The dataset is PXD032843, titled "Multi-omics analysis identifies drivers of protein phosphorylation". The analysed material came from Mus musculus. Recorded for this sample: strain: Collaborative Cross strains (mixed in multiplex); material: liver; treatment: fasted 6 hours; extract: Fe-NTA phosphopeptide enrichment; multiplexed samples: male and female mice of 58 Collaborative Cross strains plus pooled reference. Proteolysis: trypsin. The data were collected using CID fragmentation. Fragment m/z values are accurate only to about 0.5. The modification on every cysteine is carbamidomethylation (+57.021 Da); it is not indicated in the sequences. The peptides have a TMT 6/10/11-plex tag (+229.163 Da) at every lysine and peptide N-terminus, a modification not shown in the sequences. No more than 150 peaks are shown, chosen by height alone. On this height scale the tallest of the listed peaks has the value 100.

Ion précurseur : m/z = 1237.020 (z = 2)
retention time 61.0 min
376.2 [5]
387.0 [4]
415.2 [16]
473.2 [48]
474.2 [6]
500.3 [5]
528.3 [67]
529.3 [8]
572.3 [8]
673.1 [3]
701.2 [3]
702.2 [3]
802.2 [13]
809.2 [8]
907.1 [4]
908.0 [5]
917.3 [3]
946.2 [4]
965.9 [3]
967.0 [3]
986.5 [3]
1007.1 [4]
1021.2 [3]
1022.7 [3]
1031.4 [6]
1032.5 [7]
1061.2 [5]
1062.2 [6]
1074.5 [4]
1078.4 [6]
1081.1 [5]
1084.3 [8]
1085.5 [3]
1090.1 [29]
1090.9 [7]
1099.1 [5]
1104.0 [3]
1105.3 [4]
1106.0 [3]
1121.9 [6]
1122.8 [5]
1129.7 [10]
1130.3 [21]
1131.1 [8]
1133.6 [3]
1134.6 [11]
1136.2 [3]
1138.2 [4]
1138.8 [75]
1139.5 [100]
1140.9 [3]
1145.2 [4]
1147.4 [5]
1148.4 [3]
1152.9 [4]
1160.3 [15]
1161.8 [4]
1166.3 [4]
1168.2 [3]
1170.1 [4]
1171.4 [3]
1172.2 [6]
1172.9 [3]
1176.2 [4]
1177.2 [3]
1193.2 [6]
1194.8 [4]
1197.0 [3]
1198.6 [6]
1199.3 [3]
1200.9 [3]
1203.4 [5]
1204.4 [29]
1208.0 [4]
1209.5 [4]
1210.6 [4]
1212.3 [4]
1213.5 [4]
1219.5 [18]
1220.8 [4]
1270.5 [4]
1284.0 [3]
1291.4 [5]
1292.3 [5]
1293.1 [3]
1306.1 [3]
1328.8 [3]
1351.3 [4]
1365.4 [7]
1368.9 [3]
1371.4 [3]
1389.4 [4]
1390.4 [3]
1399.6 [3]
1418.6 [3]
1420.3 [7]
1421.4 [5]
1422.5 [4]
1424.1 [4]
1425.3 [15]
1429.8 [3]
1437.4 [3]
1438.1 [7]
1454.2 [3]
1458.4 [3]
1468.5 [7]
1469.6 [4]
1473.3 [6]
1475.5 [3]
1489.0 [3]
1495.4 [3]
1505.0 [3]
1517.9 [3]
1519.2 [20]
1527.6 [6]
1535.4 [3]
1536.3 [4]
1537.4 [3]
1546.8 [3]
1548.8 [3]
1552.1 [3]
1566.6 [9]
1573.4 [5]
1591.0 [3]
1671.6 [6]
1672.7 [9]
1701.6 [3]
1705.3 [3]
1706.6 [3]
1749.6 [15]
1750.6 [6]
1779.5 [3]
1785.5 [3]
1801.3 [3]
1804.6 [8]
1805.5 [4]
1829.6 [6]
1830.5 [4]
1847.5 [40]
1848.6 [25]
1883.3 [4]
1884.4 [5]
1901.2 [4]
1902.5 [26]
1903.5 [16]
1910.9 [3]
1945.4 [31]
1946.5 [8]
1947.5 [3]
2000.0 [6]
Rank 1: NAIPS[Phospho]DS[Phospho]EADS[Phospho]DTEVPK (0.98)
Mods: phosphorylation on S5, phosphorylation on S7 and phosphorylation on S11
Elemental formula: C88[13C]8H158N21[15N]2O46P3
Monoisotopic mass: 2472.0153 Da
Protein: RNA polymerase-associated protein LEO1 (Leo1, Q5XJE5)
Location: 291-307
Species: Mus musculus
Measured neutral mass: 2472.025 Da
Assigned peaks: y1 = 376.2, b2 = 415.2, y2 = 473.2, y2 M+1 = 474.2, a3 = 500.3, b3 = 528.3, b3 M+1 = 529.3, y3 = 572.3, y5 = 802.2, y7-H3PO4 = 986.5, y7 = 1084.3, y7 M+1 = 1085.5, b8 = 1203.4, y9 = 1270.5, b10-H3PO4 = 1291.4, b10-H3PO4 M+1 = 1292.3, b10-H2O = 1371.4, b10 = 1389.4, b10 M+1 = 1390.4, y10 = 1399.6, b11-H3PO4 = 1458.4, y11-H3PO4 = 1468.5, y11-H3PO4 M+1 = 1469.6, y11 = 1566.6, b12-H3PO4 = 1573.4, b12 = 1671.6, y14-H3PO4 = 1847.5, y13 = 1848.6, y14 = 1945.4, y14 M+1 = 1946.5